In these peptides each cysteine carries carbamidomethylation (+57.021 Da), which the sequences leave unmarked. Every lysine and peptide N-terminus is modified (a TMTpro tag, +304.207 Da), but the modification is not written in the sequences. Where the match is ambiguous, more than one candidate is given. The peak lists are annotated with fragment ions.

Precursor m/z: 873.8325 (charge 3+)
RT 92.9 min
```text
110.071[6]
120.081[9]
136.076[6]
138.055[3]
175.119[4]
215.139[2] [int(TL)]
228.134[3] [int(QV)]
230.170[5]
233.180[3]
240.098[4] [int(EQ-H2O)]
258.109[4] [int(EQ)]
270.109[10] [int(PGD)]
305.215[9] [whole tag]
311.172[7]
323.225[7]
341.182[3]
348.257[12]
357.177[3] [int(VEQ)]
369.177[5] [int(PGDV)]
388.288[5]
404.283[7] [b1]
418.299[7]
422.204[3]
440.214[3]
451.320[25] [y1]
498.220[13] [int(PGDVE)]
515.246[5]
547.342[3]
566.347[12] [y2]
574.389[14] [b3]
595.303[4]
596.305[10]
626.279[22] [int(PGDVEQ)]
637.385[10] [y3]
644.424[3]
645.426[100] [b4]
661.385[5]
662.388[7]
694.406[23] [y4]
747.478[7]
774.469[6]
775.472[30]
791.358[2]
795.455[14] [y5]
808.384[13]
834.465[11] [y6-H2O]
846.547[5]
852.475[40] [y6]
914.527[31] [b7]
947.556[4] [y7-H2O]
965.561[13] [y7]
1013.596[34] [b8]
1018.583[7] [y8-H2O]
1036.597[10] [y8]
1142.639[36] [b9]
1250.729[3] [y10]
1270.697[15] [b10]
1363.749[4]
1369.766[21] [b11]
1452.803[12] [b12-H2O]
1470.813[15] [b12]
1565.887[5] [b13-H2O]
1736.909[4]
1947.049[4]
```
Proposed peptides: {"VGLAPGDVEQVTLALGTGADK": "99%"}
Modifications: only the fixed ones | Precursor error: -0.7 ppm | Cleavages seen: 17 of 20 | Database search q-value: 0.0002 | Taxon: Rattus norvegicus | Observed mass: 2618.476 Da

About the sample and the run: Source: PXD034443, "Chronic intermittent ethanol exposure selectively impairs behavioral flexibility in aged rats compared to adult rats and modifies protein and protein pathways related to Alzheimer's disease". Sample: Rattus norvegicus. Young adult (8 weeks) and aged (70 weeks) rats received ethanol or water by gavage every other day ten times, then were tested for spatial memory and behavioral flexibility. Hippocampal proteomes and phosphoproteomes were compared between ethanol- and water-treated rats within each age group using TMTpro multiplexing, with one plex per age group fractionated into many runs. Sample conditions: material: hippocampus; time: aged (70 weeks old at start); tmt mix: ethanol gavage and water gavage rats; fraction: 4. Protein digestion was performed with trypsin. The mass spectrometer was Q Exactive HF.